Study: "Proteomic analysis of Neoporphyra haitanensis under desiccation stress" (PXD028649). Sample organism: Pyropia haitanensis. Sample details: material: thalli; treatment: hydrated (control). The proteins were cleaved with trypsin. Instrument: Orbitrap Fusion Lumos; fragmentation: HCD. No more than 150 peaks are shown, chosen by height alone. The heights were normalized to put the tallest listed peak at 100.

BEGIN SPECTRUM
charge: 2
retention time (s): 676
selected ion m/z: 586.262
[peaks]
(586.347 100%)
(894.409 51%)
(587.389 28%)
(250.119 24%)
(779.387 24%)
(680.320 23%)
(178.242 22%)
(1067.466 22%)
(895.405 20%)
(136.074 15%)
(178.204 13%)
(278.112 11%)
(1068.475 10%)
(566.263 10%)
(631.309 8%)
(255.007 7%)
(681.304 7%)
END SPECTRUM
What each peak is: 566.26 (y_4), 680.32 (y_5), 779.39 (y_6), 894.41 (y_7), 278.11 (b_2), 250.12 (a_2), 136.07 (Imm-Y), 895.41 (y_7 iso1)
Leading candidate: NYDVNNNYR, probability 99%
Modifications: none; Monoisotopic mass: 1170.5054 Da; Share of listed intensity explained: 45%; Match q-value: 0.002; Specificity: one end was not made by the enzyme; Order not shown by the fragments: N1-Y2, N6-R9